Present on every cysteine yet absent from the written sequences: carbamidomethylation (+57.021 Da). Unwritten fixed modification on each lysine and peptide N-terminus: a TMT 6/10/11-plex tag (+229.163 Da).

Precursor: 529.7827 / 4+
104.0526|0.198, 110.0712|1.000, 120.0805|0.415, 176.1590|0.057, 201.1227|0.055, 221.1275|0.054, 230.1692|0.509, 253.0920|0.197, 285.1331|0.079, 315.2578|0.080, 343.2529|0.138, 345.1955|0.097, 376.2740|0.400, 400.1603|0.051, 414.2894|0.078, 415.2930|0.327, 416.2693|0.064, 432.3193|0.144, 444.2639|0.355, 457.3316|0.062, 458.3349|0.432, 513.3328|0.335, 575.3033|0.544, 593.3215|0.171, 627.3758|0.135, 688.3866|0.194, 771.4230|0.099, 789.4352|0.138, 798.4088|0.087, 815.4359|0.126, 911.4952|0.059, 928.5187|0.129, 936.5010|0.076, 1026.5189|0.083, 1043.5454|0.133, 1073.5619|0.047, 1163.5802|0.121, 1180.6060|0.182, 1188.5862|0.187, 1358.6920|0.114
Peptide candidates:
1) DVMITFHDLGMNHK (0.99)
Matched intensity: 78%
Protein's organism: Nematostella vectensis
Precursor neutral mass: 2115.102 Da
Ion assignments:
  104.05 imm. M
  110.07 imm. H
  120.08 imm. F
  230.17 tag ion
  253.09 internal HD
  285.13 internal FH
  345.20 b1
  376.27 y1
  400.16 internal FHD
  416.27 a2
  444.26 b2
  513.33 y2
  575.30 b3
  627.38 y3
  688.39 b4
  789.44 b5
  798.41 y5-NH3
  815.44 y5
  911.50 y6-NH3
  928.52 y6
  936.50 b6
  1026.52 y7-NH3
  1043.55 y7
  1073.56 b7
  1163.58 y8-NH3
  1180.61 y8
  1188.59 b8
  1358.69 b10

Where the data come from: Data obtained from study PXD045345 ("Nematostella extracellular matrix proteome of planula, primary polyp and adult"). The sample is from Nematostella vectensis. Recorded for this sample: material: decellularized mesoglea (extracellular matrix). Protein cleavage by trypsin. What were the spectra measured on? Q Exactive.